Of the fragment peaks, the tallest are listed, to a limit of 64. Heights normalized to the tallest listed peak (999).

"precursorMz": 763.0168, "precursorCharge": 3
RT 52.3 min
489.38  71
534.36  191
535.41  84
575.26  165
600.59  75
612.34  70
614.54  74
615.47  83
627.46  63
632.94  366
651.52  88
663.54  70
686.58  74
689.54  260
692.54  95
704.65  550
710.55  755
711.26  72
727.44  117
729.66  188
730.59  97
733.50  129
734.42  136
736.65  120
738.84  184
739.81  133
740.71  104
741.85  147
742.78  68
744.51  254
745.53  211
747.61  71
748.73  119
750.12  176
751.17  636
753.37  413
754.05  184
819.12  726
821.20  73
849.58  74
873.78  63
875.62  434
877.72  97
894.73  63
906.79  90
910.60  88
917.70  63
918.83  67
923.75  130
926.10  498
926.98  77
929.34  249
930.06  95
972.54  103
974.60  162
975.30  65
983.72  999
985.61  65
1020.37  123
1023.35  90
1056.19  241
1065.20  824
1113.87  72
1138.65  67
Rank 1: ASYDTLC(cam)VLDGDKDSINC(pam)AR
Estimated confidence: 70%
Observed mass: 2286.029 Da
Fragment matches:
489.38  71 <y8^2>
534.36  191 <y4>
535.41  84 <y4 M+1>
575.26  165 <y10^2>
600.59  75 <unassigned>
612.34  70 <unassigned>
614.54  74 <unassigned>
615.47  83 <unassigned>
627.46  63 <unassigned>
632.94  366 <y11^2>
651.52  88 <unassigned>
663.54  70 <unassigned>
686.58  74 <unassigned>
689.54  260 <y12^2>
692.54  95 <unassigned>
704.65  550 <unassigned>
710.55  755 <y18^3>
711.26  72 <unassigned>
727.44  117 <unassigned>
729.66  188 <unassigned>
730.59  97 <unassigned>
733.50  129 <unassigned>
734.42  136 <y6>
736.65  120 <unassigned>
738.84  184 <y13^2>
739.81  133 <unassigned>
740.71  104 <unassigned>
741.85  147 <unassigned>
742.78  68 <unassigned>
744.51  254 <unassigned>
745.53  211 <unassigned>
747.61  71 <unassigned>
748.73  119 <unassigned>
750.12  176 <unassigned>
751.17  636 <unassigned>
753.37  413 <unassigned>
754.05  184 <unassigned>
819.12  726 <y14^2>
821.20  73 <b15^2>
849.58  74 <y7>
873.78  63 <unassigned>
875.62  434 <y15^2>
877.72  97 <b16^2>
894.73  63 <unassigned>
906.79  90 <unassigned>
910.60  88 <unassigned>
917.70  63 <unassigned>
918.83  67 <unassigned>
923.75  130 <unassigned>
926.10  498 <y16^2>
926.98  77 <unassigned>
929.34  249 <unassigned>
930.06  95 <unassigned>
972.54  103 <unassigned>
974.60  162 <unassigned>
975.30  65 <unassigned>
983.72  999 <y17^2>
985.61  65 <unassigned>
1020.37  123 <unassigned>
1023.35  90 <b9>
1056.19  241 <unassigned>
1065.20  824 <y18^2>
1113.87  72 <unassigned>
1138.65  67 <b10>

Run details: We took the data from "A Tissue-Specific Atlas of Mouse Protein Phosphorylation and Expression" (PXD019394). The sample derives from Mus musculus. Part of a tissue atlas of mouse protein expression and phosphorylation across nine tissues. These runs hold brain protein expression profiled by GeLC-MS, with 12 gel slices, and testis phosphoproteome profiled by SCX fractionation and IMAC enrichment, with 12 fractions each injected twice. Conditions of this sample: run type: fraction series; material: brain; extract: whole proteome, in-gel tryptic digest; fraction: 2. Proteins were proteolysed with trypsin. For these measurements the instrument was LTQ Orbitrap and fragmentation was done by CID. Fragment tolerance: 0.5 m/z.